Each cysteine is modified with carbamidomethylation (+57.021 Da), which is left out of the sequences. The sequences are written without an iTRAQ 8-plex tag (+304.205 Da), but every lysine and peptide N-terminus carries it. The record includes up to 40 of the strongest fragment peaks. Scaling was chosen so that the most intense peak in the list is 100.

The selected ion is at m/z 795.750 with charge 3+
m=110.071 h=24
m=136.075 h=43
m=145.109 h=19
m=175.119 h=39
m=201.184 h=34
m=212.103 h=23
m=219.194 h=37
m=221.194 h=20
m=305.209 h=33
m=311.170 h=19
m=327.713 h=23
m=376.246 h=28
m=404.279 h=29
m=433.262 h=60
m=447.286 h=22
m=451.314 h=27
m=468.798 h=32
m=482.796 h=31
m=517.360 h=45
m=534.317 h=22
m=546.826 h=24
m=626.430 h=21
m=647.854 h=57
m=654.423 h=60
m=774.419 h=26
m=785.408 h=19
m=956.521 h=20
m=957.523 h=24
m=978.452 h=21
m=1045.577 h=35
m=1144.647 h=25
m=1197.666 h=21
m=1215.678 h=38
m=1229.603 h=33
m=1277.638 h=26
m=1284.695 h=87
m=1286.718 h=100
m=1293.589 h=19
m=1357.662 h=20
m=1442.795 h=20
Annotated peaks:
- y1 +R, 175.119
- y8, 978.452
- y11 +SDI, 1293.589
- b1 +V, 404.279
- b2 +L, 517.360
- b3 +H, 654.423
- b3 2+, 327.713
- b4 2+ +P, 376.246
- b5 2+ +N, 433.262
- b6 2+ +V, 482.796
- b7 2+ +Q, 546.826
- b9 2+ +SD, 647.854
- y7-CH4SO, 785.408
- y11-CH4SO, 1229.603
- y12-CH4SO, 1357.662
- a3, 626.430
- p-CH4SO 3+, 774.419
- internal PNV, 311.170
- immonium H, 110.071
- whole tag, 305.209
Assignment: VLHPNVQSDIEADLDLM(ox)R, probability 99%
Chemical formula: C95[13C]7H169N28[15N]O34S; Share of listed intensity explained: 48%; Cleavages seen: 10 of 17; Protein: Protein kinase domain-containing protein (PHATRDRAFT_50296, B7GDL8); Protein's organism: Phaeodactylum tricornutum; Observed mass: 2384.228 Da

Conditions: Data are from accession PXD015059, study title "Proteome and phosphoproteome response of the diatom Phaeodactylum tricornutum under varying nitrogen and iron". organism=Phaeodactylum tricornutum. Experimental condition: material: cells. Digestion of the proteins employed trypsin. Recorded on LTQ Orbitrap Velos.